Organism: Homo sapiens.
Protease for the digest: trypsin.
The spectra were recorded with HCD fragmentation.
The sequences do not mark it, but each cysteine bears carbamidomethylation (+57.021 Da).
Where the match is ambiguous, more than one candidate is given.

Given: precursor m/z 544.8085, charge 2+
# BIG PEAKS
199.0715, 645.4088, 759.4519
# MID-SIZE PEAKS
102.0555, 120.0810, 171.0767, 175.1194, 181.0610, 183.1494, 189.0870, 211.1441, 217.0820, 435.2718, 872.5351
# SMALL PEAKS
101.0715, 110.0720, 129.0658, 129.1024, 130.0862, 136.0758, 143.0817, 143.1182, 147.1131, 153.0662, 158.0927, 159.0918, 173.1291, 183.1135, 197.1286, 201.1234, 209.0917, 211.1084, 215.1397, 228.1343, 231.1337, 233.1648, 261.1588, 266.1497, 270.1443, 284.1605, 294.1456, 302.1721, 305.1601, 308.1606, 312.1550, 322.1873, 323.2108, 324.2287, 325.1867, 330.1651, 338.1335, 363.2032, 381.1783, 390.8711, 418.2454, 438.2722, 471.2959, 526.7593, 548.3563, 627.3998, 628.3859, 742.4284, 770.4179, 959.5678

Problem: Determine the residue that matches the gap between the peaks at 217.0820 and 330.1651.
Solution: With a residue mass of 113.0841, leucine or isoleucine (L/I) matches the gap of 113.0831.

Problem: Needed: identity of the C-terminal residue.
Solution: Residue: arginine (R).

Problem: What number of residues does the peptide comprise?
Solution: Residues: 9.

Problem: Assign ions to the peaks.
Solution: 175.1194 [y1 +R] | 322.1873 [y2 +F] | 435.2718 [y3 +L] | 548.3563 [y4 +I] | 645.4088 [y5 +P] | 323.2108 [y5^2+] | 759.4519 [y6 +N] | 872.5351 [y7 +L] | 959.5678 [y8 +S] | 217.0820 [b2 +[+42.0106]-SS] | 330.1651 [b3 +L] | 158.0927 [y1-17] | 305.1601 [y2-17] | 418.2454 [y3-17] | 628.3859 [y5-17] | 742.4284 [y6-17] | 199.0715 [b2-18] | 312.1550 [b3-18] | 102.0555 [a1] | 189.0870 [a2] | 302.1721 [a3] | 173.1291 [internal SL-28] | 183.1135 [internal SL-18] | 183.1494 [internal PI-28] | 201.1234 [internal SL] | 211.1441 [internal PI] | 228.1343 [internal LN] | 233.1648 [internal LF-28] | 261.1588 [internal LF] | 324.2287 [internal PIL] | 325.1867 [internal LNP] | 438.2722 [internal LNPI] | 471.2959 [internal PILF] | 120.0810 [F immonium]

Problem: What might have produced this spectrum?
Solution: [+42.0106]-SSLNPILFR
ID confidence: very strong, 99%
Close rivals: none